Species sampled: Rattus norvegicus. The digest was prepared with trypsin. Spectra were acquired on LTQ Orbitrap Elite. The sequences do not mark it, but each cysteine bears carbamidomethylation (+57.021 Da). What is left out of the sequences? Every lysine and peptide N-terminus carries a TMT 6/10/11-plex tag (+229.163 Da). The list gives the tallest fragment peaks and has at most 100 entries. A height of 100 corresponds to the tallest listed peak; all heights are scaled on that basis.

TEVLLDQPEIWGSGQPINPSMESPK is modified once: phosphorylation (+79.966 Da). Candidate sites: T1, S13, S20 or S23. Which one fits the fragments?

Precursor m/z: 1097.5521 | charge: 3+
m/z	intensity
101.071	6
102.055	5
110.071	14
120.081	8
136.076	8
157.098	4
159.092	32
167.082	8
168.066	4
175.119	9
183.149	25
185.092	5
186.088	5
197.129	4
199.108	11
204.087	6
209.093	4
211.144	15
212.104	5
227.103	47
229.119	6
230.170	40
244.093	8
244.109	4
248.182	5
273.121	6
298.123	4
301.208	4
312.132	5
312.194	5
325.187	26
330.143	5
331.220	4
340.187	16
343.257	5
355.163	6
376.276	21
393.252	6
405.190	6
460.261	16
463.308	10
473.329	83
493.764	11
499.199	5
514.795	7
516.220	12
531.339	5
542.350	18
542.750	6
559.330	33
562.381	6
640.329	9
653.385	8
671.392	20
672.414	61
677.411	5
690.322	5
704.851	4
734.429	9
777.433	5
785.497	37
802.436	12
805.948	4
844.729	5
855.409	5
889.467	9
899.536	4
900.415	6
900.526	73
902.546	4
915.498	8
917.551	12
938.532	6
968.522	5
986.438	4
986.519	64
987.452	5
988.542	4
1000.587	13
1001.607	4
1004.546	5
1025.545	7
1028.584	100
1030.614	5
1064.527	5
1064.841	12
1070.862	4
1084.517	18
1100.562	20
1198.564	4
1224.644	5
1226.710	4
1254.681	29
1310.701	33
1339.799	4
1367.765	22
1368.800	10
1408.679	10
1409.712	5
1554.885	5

The site that agrees with y3 at 640.329 and y5 at 900.415 is S23 and not S20. S23 fits y7(2+) at 542.750, y3 at 640.329 and y10 at 1408.679; the alternative, S13, fails to. Ion(s) b4 at 672.414, b6 at 900.526 and b7 at 1028.584: match for S23, no match for T1. The modified site is S23, giving TEVLLDQPEIWGSGQPINPSMES[+79.9663]PK.

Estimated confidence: 99%
Fragment annotation: 376.276: y1 | 473.329: y2 | 640.329: y3 | 900.415: y5 | 987.452: y6 | 542.750: y7(2+) | 1408.679: y10 | 331.220: b1 | 460.261: b2 | 559.330: b3 | 672.414: b4 | 785.497: b5 | 900.526: b6 | 1028.584: b7 | 1254.681: b9 | 1367.765: b10 | 542.350: y3-H3PO4 | 671.392: y4-H3PO4 | 802.436: y5-H3PO4 | 889.467: y6-H3PO4 | 986.519: y7-H3PO4 | 493.764: y7-H3PO4(2+) | 1100.562: y8-H3PO4 | 1310.701: y10-H3PO4 | 531.339: a3 | 1000.587: a7 | 157.098: int PS-CO | 167.082: int PS-H2O | 183.149: int PI-CO | 185.092: int PS | 186.088: int GQ | 199.108: int PE-CO | 209.093: int PE-H2O | 211.144: int PI | 212.104: int NP | 227.103: int PE | 229.119: int EV | 244.093: int DQ | 244.109: int WG | 273.121: int SGQ | 325.187: int PIN | 330.143: int GSGQ | 340.187: int PEI | 355.163: int QPE | 101.071: Q immonium | 102.055: E immonium | 159.092: W immonium | 230.170: tag ion